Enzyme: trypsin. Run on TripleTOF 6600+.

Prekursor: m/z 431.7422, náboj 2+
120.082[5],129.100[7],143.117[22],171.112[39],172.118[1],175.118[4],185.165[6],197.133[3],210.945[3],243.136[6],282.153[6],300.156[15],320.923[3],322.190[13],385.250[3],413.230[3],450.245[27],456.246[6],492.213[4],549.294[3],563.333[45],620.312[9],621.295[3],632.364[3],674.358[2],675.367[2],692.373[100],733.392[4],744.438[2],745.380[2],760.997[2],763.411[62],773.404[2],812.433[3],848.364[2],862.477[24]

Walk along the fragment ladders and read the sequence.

At charge 2+, a precursor m/z of 431.7422 gives a neutral mass of 861.470 Da.

y ladder (C-terminus first), start = water + proton (19.018):
y1 175.118: +156.100 = R
y2 322.190: +147.072 = F
y3 450.245: +128.055 = Q
y4 563.333: +113.088 = L/I
y5 692.373: +129.040 = E
y6 763.411: +71.038 = A
Intact peptide (MH+) less the final y ion: 99.07 = V

In the b series, reading runs from the N-terminus and begins at a proton (1.007):
b2 171.112: +170.105 = possibly A + V, or G + L/I
b3 300.156: +129.044 = E

The matching sequence is VAEIQFR, which has a calculated mass of 861.471 Da. The ladders do not distinguish L from I.

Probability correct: 99%
Marked peaks: immonium F 120.082 | a2 143.117 | b2 171.112 | b2 13C 172.118 | y1 175.118 | EI internal 243.136 | b3 300.156 | y2 322.190 | y3 450.245 | y4 563.333 | y5-H2O 674.358 | y5 692.373 | y6 763.411 | prec 862.477